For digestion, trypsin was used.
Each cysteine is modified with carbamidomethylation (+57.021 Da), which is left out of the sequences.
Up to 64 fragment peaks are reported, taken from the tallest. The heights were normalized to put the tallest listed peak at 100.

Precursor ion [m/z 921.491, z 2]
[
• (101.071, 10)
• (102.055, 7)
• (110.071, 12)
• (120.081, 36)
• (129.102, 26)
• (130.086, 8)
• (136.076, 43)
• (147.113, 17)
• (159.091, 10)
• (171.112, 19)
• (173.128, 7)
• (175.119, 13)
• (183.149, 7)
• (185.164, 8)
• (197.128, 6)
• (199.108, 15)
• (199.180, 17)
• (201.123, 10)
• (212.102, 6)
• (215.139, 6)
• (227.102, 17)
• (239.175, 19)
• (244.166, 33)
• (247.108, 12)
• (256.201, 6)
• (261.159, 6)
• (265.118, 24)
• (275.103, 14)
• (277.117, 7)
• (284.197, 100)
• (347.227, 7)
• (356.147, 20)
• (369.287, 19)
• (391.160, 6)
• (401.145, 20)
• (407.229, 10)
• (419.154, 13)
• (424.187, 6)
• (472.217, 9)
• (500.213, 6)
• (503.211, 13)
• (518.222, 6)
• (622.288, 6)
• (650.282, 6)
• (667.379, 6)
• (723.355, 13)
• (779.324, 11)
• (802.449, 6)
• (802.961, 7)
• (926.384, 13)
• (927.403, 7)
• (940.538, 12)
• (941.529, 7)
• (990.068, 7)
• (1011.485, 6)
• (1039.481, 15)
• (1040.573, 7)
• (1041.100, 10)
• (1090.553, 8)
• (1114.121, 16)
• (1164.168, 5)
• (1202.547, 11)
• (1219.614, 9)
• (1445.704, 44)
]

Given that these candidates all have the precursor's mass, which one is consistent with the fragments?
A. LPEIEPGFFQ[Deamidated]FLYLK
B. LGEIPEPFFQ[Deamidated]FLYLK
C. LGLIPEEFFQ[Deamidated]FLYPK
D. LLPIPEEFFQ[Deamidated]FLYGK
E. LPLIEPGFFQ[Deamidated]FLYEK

C
The b and y ion matches total 1 for A, 2 for B, 10 for C, 1 for D and 1 for E.

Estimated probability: 0.95
Identified fragments: imm(E) (102.055); imm(F) (120.081); y1-H2O (129.102); y1-NH3 (130.086); imm(Y) (136.076); y1 (147.113); b2 (171.112); y2 (244.166); a3 (256.201); b3 (284.197); int(PEE) (356.147); y3 (407.229); int(EFF) (424.187); int(PEEF) (503.211); int(PEEFF) (650.282); y5 (667.379); y11 2+ (723.355); int(PEEFFQ[Deamidated]) (779.324); y8 (1090.553); y9 (1219.614); y11 (1445.704)